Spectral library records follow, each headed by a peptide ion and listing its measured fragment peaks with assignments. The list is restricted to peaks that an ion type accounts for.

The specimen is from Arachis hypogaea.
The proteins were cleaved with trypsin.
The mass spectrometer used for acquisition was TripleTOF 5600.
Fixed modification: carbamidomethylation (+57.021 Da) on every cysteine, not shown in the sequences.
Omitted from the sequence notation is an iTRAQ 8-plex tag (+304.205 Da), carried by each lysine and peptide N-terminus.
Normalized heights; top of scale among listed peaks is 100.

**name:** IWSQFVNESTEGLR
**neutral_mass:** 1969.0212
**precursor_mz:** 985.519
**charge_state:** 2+
- m/z 175.118 intensiteit 3 "y1"
- m/z 305.214 intensiteit 4 "tag ion"
- m/z 328.200 intensiteit 1 "y3-17"
- m/z 345.227 intensiteit 3 "y3"
- m/z 390.298 intensiteit 2 "a1"
- m/z 418.295 intensiteit 16 "b1"
- m/z 604.381 intensiteit 3 "b2"
- m/z 662.339 intensiteit 2 "y6"
- m/z 691.396 intensiteit 2 "b3"
- m/z 791.387 intensiteit 1 "y7"
- m/z 801.454 intensiteit 1 "b4-18"
- m/z 905.424 intensiteit 2 "y8"
- m/z 966.524 intensiteit 1 "b5"
- m/z 976.502 intensiteit 2 "precursor-18^2"
- m/z 977.018 intensiteit 2 "precursor-17^2"
- m/z 1004.520 intensiteit 4 "y9"
- m/z 1065.601 intensiteit 2 "b6"
- m/z 1151.583 intensiteit 3 "y10"
- m/z 1366.673 intensiteit 2 "y12"
- m/z 1970.032 intensiteit 100 "precursor"
$$$$
Assignment confidence: 99%

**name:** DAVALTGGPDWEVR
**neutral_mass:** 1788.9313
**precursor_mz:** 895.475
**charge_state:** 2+
- m/z 159.093 intensiteit 15 "immonium W"
- m/z 175.118 intensiteit 19 "y1"
- m/z 274.189 intensiteit 36 "y2"
- m/z 420.234 intensiteit 100 "b1"
- m/z 463.279 intensiteit 16 "a2"
- m/z 491.271 intensiteit 40 "b2"
- m/z 562.342 intensiteit 12 "a3"
- m/z 589.310 intensiteit 67 "y4"
- m/z 590.351 intensiteit 44 "b3"
- m/z 661.375 intensiteit 42 "b4"
- m/z 875.521 intensiteit 17 "b6"
- m/z 1016.486 intensiteit 20 "y9"
- m/z 1129.576 intensiteit 15 "y10"
- m/z 1200.593 intensiteit 21 "y11"
- m/z 1370.730 intensiteit 20 "y13"
$$$$
Assignment confidence: 99%